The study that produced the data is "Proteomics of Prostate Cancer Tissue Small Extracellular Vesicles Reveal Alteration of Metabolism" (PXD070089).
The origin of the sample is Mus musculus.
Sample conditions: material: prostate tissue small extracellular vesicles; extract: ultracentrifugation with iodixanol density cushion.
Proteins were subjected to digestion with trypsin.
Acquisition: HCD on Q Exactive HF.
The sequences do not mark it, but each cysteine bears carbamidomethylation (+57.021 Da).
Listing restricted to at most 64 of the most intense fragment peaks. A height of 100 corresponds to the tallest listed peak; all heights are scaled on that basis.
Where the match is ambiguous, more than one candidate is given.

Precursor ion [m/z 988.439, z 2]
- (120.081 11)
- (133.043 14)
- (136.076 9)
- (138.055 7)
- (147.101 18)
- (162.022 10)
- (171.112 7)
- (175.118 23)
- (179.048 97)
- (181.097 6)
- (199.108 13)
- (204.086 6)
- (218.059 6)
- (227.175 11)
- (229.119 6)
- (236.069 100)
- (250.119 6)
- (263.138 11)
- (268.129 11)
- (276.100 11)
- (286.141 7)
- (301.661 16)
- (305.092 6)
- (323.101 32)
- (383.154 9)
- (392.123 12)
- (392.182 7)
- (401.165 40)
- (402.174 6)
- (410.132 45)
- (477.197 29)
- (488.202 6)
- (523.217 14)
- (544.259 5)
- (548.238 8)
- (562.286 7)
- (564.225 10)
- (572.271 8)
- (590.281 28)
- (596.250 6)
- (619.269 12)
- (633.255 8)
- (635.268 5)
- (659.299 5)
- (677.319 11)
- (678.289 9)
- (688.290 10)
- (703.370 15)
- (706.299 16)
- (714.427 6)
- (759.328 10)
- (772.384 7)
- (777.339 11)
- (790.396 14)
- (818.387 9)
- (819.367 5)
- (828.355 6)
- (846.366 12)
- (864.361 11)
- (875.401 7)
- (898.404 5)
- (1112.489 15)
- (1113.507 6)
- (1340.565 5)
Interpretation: ASPTSDFASPTYDLISSGC - 99%
Modifications: only the fixed ones
Formula: C84H126N20O33S
Explained intensity: 67%
Bond coverage: 9 of 18
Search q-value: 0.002
Source protein: CUB and zona pellucida-like domain-containing protein 1 (Cuzd1, P70412)
Position in protein: 444-462
Species: Mus musculus
Assigned peaks: 179.048 [y1] | 236.069 [y2] | 323.101 [y3] | 410.132 [y4] | 523.217 [y5] | 1112.489 [y10] | 706.299 [b7] | 777.339 [b8] | 1340.565 [b13] | 218.059 [y2-H2O] | 305.092 [y3-H2O] | 392.123 [y4-H2O] | 688.290 [b7-H2O] | 759.328 [b8-H2O] | 846.366 [b9-H2O] | 171.112 [internal-PT-CO] | 181.097 [internal-PT-H2O] | 199.108 [internal-PT] | 227.175 [internal-LI] | 229.119 [internal-DL] | 268.129 [internal-SPT-H2O] | 286.141 [internal-SPT] | 392.182 [internal-YDL] | 401.165 [internal-PTSD] | 477.197 [internal-PTYD] | 590.281 [internal-PTYDL] | 619.269 [internal-PTSDFA] | 120.081 [imm(F)] | 133.043 [imm(C(cam))] | 136.076 [imm(Y)]